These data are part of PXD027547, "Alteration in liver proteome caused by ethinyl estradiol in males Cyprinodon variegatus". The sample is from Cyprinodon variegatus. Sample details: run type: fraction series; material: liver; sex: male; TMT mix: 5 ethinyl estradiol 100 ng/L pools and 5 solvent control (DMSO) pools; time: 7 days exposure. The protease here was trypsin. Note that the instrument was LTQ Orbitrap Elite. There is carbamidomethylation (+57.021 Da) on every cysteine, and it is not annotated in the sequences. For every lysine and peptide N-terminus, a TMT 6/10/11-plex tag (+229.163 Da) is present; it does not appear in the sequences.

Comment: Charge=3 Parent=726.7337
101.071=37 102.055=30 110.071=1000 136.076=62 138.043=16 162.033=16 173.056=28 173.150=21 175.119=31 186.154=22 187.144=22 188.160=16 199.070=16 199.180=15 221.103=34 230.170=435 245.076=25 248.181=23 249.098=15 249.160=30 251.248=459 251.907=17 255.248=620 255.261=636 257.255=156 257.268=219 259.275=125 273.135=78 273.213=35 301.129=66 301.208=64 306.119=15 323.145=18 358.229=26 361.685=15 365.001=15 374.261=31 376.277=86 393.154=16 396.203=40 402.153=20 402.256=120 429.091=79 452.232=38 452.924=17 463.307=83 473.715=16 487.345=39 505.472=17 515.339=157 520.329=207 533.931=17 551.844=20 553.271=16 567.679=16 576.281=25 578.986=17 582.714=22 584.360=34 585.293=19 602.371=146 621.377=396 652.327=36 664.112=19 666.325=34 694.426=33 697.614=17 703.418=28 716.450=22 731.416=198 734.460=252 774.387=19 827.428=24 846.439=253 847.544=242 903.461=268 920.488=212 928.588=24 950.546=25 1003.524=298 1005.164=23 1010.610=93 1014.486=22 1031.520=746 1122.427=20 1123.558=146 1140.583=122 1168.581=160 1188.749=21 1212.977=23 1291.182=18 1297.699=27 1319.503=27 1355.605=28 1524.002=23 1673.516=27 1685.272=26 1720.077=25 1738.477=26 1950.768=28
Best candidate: ATLSEDGQHYLITGSK, very high
Formula: C90[13C]8H158N22[15N]2O31
Error: +2.7 ppm
Bond coverage: 15 of 15
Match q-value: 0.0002
Neutral mass: 2177.179 Da
Order not fixed by the main ion series: none
Annotated peaks: 110.07 -> H immonium | 1031.52 -> b8 | 230.17 -> whole tag | 621.38 -> y4 | 1003.52 -> a8 | 903.46 -> b7 | 846.44 -> b6 | 734.46 -> y5 | 847.54 -> y6 | 520.33 -> y3 | 731.42 -> b5 | 1168.58 -> b9 | 515.34 -> b3 | 602.37 -> b4 | 1140.58 -> a9 | 402.26 -> b2 | 1010.61 -> y7 | 376.28 -> y1 | 463.31 -> y2 | 273.14 -> HY-CO internal | 301.13 -> HY internal | 301.21 -> b1 | 136.08 -> Y immonium | 487.35 -> a3 | 101.07 -> Q immonium | 273.21 -> a1 | 666.33 -> b10^2 | 584.36 -> b4-H2O | 374.26 -> a2 | 102.06 -> E immonium | 173.06 -> DG internal | 703.42 -> a5 | 245.08 -> ED internal | 576.28 -> b9-NH3^2 | 716.45 -> y5-H2O | 1014.49 -> b8-NH3 | 323.15 -> GQH internal